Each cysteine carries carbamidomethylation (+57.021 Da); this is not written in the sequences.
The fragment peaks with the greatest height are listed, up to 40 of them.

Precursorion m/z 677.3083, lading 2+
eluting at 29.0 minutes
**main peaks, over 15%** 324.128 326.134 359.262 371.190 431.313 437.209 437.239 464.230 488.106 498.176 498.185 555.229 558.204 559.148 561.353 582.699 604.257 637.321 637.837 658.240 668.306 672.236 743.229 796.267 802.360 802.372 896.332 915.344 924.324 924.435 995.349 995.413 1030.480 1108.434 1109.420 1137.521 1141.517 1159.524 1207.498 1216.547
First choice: HGEIDY(+79.97)EAIVK (confidence 0.99)
Calculated monoisotopic mass: 1352.6013 Da
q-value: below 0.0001
Protein match: 26S proteasome regulatory subunit 10B (PSMC6, P62333)
Residues: 323-333
Organism: Homo sapiens
Precursor neutral mass: 1352.602 Da
Fragment assignments: 995.349 is b8, 1108.434 is b9, 668.306 is prec-H2O^2, 1216.547 is y10, 924.324 is b7, 437.209 is b4, 1030.480 is y8, 604.257 is b10^2, 498.176 is b8^2, 324.128 is b3, 1141.517 is y9-H2O, 802.372 is y6, 1159.524 is y9, 359.262 is y3, 488.106 is internal DY(+79.97)E, 1207.498 is b10

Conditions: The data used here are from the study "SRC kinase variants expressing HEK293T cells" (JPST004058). Source organism: Homo sapiens. Sample details: strain: HEK293T; material: cell lysate; extract: TiO2 phosphopeptide enrichment. Proteolysis: trypsin.